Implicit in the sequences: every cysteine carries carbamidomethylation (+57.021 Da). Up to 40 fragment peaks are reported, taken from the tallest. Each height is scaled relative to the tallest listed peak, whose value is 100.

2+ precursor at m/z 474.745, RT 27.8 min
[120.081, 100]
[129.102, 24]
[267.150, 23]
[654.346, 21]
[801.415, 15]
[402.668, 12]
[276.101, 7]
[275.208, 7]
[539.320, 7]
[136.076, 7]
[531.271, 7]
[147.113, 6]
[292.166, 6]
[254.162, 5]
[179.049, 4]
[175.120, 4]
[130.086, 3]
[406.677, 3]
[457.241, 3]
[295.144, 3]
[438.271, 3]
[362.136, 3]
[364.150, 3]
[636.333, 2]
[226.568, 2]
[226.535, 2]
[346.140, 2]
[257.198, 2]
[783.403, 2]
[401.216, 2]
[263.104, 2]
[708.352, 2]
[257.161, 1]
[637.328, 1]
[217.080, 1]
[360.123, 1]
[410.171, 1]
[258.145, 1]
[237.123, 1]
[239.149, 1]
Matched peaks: 147.11 is y1 +K, 275.21 is y2 +K, 438.27 is y3 +Y, 539.32 is y4 +T, 654.35 is y5 +D, 801.42 is y6 +F, 295.14 is b2 +FF, 410.17 is b3 +D, 129.10 is y1-H2O, 130.09 is y1-NH3, 257.20 is y2-H2O, 636.33 is y5-H2O, 783.40 is y6-H2O, 267.15 is a2, 217.08 is internal DT, 263.10 is internal FD, 292.17 is internal YK, 346.14 is internal FDT-H2O, 364.15 is internal FDT, 120.08 is imm. F, 136.08 is imm. Y
Candidate sequences:
- FFDTYKK (confidence 0.99)
Mods: none
Chemical formula: C47H65N9O12
Intensity explained: 79%
Bonds covered: 6 of 6
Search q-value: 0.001
Organism: Fervidobacterium changbaicum

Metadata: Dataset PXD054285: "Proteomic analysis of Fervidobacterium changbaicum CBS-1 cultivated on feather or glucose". The biological source of the sample is Fervidobacterium changbaicum. The sample: strain: CBS-1; genome: CP026721. Proteins were cut into peptides with trypsin. The data come from Orbitrap Exploris 480.